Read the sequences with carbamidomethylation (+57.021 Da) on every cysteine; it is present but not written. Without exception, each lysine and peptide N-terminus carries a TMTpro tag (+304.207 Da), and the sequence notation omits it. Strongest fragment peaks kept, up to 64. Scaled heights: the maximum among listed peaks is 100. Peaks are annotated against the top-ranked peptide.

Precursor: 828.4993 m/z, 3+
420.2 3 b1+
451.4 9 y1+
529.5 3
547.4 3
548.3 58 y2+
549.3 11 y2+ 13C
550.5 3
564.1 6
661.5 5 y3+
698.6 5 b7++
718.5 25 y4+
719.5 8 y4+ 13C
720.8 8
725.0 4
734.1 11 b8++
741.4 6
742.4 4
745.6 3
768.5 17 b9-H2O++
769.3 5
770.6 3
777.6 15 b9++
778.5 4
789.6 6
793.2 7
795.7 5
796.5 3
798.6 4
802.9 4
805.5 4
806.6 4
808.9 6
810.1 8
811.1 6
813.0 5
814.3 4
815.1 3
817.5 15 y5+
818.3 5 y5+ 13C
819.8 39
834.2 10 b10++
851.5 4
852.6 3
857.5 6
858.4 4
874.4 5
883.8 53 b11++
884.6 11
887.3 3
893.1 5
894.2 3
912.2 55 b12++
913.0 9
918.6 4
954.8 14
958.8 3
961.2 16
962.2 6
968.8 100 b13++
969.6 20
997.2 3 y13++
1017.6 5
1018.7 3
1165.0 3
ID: DAKEELTASLVGLPK
Conf.: firm
Elemental formula: C93[13C]21H194N20[15N]6O33
Theoretical neutral mass: 2482.4828 Da
Intensity explained: 59%
Bond coverage: 10 of 14
Source protein: A-kinase anchor protein 11 (AKAP11, Q9UKA4)
Order taken from the database: K3-T7

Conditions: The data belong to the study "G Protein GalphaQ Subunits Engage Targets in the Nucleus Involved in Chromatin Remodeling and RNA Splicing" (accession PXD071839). Biological source: Homo sapiens. Recorded for this sample: strain: HEK293A; material: cells; extract: streptavidin pulldown of biotinylated proteins; multiplexed conditions: Galphaq(Q209L)-TurboID, Galphaq(wild type)-TurboID, TurboID-CaaX control. Peptides were generated by digestion with trypsin. The instrument in this experiment was Orbitrap Fusion; ions were fragmented by CID. The fragment scans are low resolution (about ±0.5 m/z).